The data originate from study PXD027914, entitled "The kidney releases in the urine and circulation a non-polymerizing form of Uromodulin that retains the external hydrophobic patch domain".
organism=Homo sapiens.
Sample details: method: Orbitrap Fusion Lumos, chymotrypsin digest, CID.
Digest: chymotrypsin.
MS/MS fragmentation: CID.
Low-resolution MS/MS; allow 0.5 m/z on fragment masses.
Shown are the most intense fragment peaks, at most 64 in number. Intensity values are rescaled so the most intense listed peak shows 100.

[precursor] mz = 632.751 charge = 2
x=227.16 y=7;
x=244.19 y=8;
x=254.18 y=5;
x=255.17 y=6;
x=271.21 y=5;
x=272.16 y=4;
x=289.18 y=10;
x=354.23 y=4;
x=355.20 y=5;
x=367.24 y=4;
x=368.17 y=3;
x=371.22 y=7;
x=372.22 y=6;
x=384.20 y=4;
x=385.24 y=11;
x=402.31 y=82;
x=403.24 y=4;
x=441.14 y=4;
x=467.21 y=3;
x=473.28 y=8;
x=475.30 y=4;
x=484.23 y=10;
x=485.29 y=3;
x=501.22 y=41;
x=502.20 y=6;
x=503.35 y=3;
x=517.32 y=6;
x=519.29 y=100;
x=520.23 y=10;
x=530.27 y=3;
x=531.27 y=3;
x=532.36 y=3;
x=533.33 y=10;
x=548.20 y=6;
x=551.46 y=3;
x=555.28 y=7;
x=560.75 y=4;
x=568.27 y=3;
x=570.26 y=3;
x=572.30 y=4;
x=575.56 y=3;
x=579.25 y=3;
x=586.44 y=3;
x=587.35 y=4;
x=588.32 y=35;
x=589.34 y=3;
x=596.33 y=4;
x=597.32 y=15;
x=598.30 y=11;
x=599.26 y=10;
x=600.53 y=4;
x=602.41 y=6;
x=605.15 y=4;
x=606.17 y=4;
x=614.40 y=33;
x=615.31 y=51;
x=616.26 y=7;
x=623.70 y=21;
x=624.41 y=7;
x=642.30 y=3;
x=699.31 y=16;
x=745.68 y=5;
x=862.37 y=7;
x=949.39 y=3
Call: GSGGGSYGSGGGGGGHG
How sure: 0.90
Modifications: none
Theoretical neutral mass: 1263.4865 Da
Share of listed intensity explained: 12%
Bond coverage: 7 of 16
Source protein: Keratin, type II cytoskeletal 1 (KRT1, P04264)
Protein positions: 560-576
Organism: Homo sapiens
Precursor neutral mass: 1263.487 Da
Specificity: one end was not made by the enzyme
Interpreted peaks:
- 384.20: y5
- 441.14: y6
- 555.28: y8
- 642.30: y9
- 699.31: y10
- 862.37: y11
- 949.39: y12
- 385.24: b6-H2O
- 548.20: b7-H2O
- 623.70: prec-H2O²⁺